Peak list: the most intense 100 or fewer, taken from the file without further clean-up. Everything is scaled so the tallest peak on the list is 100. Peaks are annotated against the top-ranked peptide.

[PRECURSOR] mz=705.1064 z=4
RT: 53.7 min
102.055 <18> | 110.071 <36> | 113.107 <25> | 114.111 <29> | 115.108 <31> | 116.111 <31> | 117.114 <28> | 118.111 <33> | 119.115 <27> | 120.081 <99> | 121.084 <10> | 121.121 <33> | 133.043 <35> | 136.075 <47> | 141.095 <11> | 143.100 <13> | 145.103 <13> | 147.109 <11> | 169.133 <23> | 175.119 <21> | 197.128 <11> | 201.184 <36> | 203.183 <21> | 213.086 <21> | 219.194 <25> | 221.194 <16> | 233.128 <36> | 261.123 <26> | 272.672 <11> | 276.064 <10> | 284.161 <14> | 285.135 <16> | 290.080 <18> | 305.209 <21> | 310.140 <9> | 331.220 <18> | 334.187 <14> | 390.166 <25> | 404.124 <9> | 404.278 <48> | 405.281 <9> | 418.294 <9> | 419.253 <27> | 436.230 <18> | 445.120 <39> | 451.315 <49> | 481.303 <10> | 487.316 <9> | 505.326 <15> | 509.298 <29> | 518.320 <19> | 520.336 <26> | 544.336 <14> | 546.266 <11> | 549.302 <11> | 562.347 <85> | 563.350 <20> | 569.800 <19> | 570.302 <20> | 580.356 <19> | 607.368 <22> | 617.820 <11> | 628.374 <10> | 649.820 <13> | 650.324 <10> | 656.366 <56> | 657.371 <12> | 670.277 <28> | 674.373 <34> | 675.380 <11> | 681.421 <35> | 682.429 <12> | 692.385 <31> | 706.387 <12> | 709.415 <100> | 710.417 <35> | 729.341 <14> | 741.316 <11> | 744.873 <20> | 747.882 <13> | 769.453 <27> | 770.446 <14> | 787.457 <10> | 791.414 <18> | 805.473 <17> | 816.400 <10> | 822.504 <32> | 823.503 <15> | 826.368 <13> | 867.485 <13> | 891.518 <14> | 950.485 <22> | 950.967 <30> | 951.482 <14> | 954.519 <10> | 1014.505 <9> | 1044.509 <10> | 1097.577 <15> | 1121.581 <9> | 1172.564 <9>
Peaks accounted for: 102.055 E immonium, 110.071 H immonium, 113.107 reporter ion, 114.111 reporter ion, 115.108 reporter ion, 116.111 reporter ion, 117.114 reporter ion, 118.111 reporter ion, 119.115 reporter ion, 121.121 reporter ion, 133.043 C(cam) immonium, 305.209 intact tag, 310.140 int(PDP), 334.187 int(PVH), 404.278 b1, 405.281 b1 isotope, 451.315 y1, 487.316 b2-H2O, 505.326 b2, 544.336 b3-H2O, 546.266 int(PDPVH), 562.347 b3, 563.350 b3 isotope, 580.356 y2, 617.820 y8-CH4SO 2+, 649.820 y8 2+, 650.324 y8 2+ isotope, 681.421 a4, 682.429 a4 isotope, 709.415 b4, 710.417 b4 isotope, 747.882 y10 2+, 822.504 b5, 823.503 b5 isotope, 1014.505 y6, 1097.577 y7-CH4SO
Possible sequences:
1. [iTRAQ8plex]-VTGFLC[Carbamidomethyl]EPDPVHFSEAM[Oxidation]EK[iTRAQ8plex] - near certain, 99%
Modified residues: an iTRAQ 8-plex tag on the N-terminus, carbamidomethylation on C6, oxidation on M17 and an iTRAQ 8-plex tag on K19
Molecular formula: C111[13C]14H193N29[15N]2O38S2
Error: -0.3 ppm
Backbone bonds with an ion: 10 of 18
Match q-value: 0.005
Protein: Alpha-1,3/1,6-mannosyltransferase ALG2 (Alg2, A6KJG8)
Neutral mass: 2816.396 Da

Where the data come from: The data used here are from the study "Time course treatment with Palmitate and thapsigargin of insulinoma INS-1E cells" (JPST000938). Source species: Rattus rattus. Conditions of this sample: material: INS-1E insulinoma cells; strain: INS-1E. Digested with trypsin. Fragmentation: HCD; instrument: LTQ Orbitrap Velos.